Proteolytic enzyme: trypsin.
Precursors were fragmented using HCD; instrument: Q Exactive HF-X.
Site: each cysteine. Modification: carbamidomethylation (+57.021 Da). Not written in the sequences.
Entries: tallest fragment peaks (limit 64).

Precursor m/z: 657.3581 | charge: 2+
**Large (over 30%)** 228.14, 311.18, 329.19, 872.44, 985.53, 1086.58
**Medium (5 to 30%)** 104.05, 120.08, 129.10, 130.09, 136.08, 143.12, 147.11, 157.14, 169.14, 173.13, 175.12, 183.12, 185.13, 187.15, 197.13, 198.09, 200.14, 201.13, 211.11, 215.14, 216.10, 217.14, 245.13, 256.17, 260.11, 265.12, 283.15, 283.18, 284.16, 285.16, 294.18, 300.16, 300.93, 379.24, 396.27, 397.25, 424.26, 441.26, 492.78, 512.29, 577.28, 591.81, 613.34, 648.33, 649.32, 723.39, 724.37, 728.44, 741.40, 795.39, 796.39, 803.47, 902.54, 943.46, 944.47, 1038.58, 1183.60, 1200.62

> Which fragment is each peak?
[(147.11, "y1 +K"), (294.18, "y2 +F"), (441.26, "y3 +F"), (512.29, "y4 +A"), (613.34, "y5 +T"), (741.40, "y6 +Q"), (872.44, "y7 +M"), (985.53, "y8 +I"), (1086.58, "y9 +T"), (1200.62, "y10 +N"), (228.14, "b2 +IN"), (329.19, "b3 +T"), (129.10, "y1-18"), (130.09, "y1-17"), (723.39, "y6-18"), (724.37, "y6-17"), (1183.60, "y10-17"), (591.81, "y10-18^2"), (211.11, "b2-17"), (311.18, "b3-18"), (424.26, "b4-18"), (200.14, "a2"), (187.15, "internal-TI-28"), (197.13, "internal-TI-18"), (198.09, "internal-NT-18"), (215.14, "internal-TI"), (216.10, "internal-NT"), (260.11, "internal-MQ"), (104.05, "imm(M)"), (120.08, "imm(F)")]

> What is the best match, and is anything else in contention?
INTIMQTAFFK, probability 0.99

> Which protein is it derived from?
Pyruvate:ferredoxin (Flavodoxin) oxidoreductase (nifJ, A0AAW8R9F2, Carnobacterium divergens), residues 558 to 568 (not unique: other genes encoding it, 1).

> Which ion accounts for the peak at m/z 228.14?
Peak m/z 228.14 -> b2: the first 2 residues (IN), charge 1+.

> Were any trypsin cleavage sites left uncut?
No.

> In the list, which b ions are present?
b2 and b3.